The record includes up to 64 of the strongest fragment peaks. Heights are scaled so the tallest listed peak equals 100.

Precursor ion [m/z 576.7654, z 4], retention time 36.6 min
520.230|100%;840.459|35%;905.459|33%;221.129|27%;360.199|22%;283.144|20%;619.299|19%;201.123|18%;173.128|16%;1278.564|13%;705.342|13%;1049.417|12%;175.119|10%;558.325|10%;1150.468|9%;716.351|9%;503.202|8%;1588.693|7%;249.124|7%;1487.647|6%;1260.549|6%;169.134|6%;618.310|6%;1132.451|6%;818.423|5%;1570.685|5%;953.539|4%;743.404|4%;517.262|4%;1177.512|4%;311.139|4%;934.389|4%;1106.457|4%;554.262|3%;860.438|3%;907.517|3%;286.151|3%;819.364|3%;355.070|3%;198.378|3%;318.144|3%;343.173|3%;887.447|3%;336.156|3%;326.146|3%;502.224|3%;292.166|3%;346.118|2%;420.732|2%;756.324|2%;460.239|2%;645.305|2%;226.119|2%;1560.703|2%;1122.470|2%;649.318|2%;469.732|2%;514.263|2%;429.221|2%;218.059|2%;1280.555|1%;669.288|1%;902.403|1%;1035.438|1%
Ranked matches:
- FYKDDSSMIREDTPVC(cam)GQR (confidence 0.99)
PTMs: carbamidomethylation on C16
Chemical formula: C96H150N28O34S2
Monoisotopic mass: 2303.0311 Da
Precursor error: +0.6 ppm
Share of listed intensity explained: 45%
Bond coverage: 10 of 18
Protein match: Rna-binding ras-gap sh3 binding protein related (A0A3Q0KDZ3)
Location: 50-68
Organism: Schistosoma mansoni
Fragment annotation:
175.119  y1
218.059  internal C(cam)G
283.144  a2
286.151  y2-NH3
292.166  internal YK
311.139  b2
326.146  b5-H2O^2
343.173  y3-NH3
346.118  internal C(cam)GQ
360.199  y3
502.224  internal REDT
503.202  y4-NH3
514.263  internal IRED
520.230  y4
554.262  b4
619.299  y5
669.288  b5
716.351  y6
756.324  b6
1487.647  b12
1560.703  a13
1570.685  b13-H2O
1588.693  b13
Probably mixed in: TFSLSTGPSEK (2+, m/z 577.29): b2 249.124, b3 336.156, y4 460.239, y5 517.262, y6 618.310, y7 705.342, y8 818.423, y9 905.459

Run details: Organism: Schistosoma mansoni. Adult worms perfused from mice at 45 days, fixed in RNAlater, microdissected; sonicated, RapiGest denaturation, reduction/alkylation, trypsin digestion; nano-LC-MS/MS DDA on Q Exactive HF, Orbitrap Fusion (CID/HCD) or Q Exactive (geLC). The sample: material: esophageal fragment; time: adult, 45 days after mouse infection. Digestion enzyme: trypsin.